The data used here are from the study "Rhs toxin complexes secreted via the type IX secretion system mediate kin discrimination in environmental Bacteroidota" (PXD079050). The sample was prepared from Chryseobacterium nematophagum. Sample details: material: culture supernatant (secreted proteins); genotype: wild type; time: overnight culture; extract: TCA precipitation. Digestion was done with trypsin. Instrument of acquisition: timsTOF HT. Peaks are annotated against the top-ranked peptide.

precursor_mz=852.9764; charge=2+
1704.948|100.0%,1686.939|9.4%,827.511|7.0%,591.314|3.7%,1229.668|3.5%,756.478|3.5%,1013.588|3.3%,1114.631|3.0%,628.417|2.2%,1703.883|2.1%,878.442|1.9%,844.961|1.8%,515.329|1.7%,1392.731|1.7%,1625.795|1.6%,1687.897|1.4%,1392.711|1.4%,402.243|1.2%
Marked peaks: 402.243 y3 +NIR | 515.329 y4 +I | 628.417 y5 +I | 756.478 y6 +Q | 827.511 y7 +A | 1013.588 y8 +W | 1114.631 y9 +T | 1229.668 y10 +D | 1392.731 y11 +Y | 591.314 b5 | 878.442 b7 +TW | 1704.948 precursor
Interpretation: KAIYDTWAQIINIR
Certainty: firm, 99%
Chemical formula: C79H125N21O21; Bond coverage: 9 of 13; Protein match: T9SS C-terminal target domain-containing protein (D1632_01235, A0A3M7LGC4); Species: Chryseobacterium nematophagum; Precursor neutral mass: 1703.938 Da; Residues whose order the peaks leave open: K1-I3, N12-R14